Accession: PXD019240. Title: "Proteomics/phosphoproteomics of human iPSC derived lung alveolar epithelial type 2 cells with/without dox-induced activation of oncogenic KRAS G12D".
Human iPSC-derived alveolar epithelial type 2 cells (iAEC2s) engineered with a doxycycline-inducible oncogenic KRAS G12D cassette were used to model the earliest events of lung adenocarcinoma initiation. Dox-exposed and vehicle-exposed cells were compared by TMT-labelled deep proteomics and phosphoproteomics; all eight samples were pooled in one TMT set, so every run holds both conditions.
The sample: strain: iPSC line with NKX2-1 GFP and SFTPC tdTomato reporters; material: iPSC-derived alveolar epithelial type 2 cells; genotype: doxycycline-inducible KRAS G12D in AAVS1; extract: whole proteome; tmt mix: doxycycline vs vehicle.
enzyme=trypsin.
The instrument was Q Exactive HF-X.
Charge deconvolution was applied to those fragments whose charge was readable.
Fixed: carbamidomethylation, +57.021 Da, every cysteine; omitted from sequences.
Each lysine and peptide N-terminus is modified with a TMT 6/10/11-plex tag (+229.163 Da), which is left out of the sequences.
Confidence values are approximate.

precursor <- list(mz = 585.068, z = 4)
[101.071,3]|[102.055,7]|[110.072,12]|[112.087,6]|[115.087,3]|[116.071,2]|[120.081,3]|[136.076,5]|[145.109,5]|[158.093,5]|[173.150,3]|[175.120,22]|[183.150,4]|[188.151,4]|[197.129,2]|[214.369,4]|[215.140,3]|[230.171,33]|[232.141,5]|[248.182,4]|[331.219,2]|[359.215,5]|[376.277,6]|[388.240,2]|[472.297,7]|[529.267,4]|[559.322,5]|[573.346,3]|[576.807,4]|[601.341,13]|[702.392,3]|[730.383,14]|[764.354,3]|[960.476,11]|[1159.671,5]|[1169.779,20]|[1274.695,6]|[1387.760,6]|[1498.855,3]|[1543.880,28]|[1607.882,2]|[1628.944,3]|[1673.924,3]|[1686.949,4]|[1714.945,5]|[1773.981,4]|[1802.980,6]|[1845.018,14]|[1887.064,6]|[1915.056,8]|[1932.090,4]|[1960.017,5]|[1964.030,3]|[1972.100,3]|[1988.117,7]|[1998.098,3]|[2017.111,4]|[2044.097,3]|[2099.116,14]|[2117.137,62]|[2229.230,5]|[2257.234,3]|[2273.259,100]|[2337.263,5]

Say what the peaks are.
175.120 y1, 1607.882 y11, 359.215 b1, 472.297 b2, 601.341 b3, 730.383 b4, 1714.945 b10, 1915.056 b12, 158.093 y1-NH3, 559.322 y5-CH4SO, 1159.671 y8-CH4SO, 1274.695 y9-CH4SO, 1543.880 y11-CH4SO, 1998.098 b13-H2O, 331.219 a1, 573.346 a3, 702.392 a4, 1686.949 a10, 1887.064 a12, 2337.263 parent, 102.055 imm E, 112.087 imm R-NH3, 230.171 intact tag

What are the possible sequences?
ELEELRDKNESLTM(ox)R - 99%

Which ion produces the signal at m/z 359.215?
The m/z 359.215 peak is b1, meaning the first residue (E), charge 1+.

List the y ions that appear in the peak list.
y1 and y11.